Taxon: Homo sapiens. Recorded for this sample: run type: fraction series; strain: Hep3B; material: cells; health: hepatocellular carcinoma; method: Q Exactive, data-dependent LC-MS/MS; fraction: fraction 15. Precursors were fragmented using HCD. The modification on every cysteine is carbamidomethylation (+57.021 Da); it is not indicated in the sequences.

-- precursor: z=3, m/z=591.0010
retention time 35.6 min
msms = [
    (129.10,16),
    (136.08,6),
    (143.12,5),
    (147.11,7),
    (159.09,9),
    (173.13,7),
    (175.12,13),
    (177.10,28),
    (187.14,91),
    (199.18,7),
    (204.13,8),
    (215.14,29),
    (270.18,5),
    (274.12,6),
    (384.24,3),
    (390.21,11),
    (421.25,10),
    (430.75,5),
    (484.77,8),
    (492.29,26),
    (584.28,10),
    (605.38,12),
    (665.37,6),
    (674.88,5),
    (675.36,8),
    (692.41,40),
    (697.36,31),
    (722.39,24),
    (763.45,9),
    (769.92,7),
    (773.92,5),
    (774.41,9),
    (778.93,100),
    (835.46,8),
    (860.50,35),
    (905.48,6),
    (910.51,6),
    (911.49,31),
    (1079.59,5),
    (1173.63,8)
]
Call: TLLNRPTDPASLAVFR, probability 0.99
Mods: none | Formula: C79H131N23O23 | Explained intensity: 68% | Protein: Vitamin K-dependent gamma-carboxylase (GGCX, P38435) | Position in protein: 53-68 | Measured neutral mass: 1769.981 Da
Fragment assignments: {"y1": 175.12, "y3": 421.25, "y4": 492.29, "y5": 605.38, "y6": 692.41, "y7": 763.45, "y8": 860.50, "y8++": 430.75, "y11": 1173.63, "y12++": 665.37, "y13++": 722.39, "y14++": 778.93, "b2": 215.14, "b8": 911.49, "b10": 1079.59, "y14-H2O++": 769.92, "a2": 187.14, "internal LNR": 384.24}